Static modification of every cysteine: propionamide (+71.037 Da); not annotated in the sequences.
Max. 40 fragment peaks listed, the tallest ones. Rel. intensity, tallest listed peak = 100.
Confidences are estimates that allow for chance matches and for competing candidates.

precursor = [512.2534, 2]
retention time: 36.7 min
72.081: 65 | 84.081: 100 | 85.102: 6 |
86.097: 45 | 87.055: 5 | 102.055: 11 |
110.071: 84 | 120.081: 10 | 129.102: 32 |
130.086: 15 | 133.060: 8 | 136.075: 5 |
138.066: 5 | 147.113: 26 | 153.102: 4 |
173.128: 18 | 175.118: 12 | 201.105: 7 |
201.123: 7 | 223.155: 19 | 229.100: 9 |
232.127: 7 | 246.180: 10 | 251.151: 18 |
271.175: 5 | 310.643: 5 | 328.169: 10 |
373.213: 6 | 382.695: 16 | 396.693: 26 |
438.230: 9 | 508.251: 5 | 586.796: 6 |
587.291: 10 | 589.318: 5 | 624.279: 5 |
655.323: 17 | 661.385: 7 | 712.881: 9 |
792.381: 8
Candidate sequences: {"HLQEFHVN": 0.95}
PTMs: none
Elemental formula: C46H66N14O13
Theoretical neutral mass: 1022.4934 Da
Error: -1.1 ppm
Cleavages seen: 5 of 7
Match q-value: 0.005
Protein match: Galactose mutarotase (GALM, Q5EA79)
Protein positions: 233-240
Measured neutral mass: 1022.492 Da
Peak assignments: {"imm. V": 72.081, "imm. L/I": 86.097, "imm. N": 87.055, "imm. E": 102.055, "imm. H": 110.071, "imm. F": 120.081, "y_1": 133.060, "a_2": 223.155, "y_2": 232.127, "b_2": 251.151, "b_5(2+)": 328.169, "b_6(2+)": 396.693, "b_4": 508.251, "b_5": 655.323, "b_6": 792.381}

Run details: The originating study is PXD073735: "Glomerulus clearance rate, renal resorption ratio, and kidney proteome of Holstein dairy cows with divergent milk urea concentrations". The sample is from Bos taurus. Sample conditions: strain: German Holstein; material: kidney cortex and medulla; medium: total mixed ration, 15% crude protein. Peptides were generated by digestion with trypsin. Data were collected on Q Exactive HF.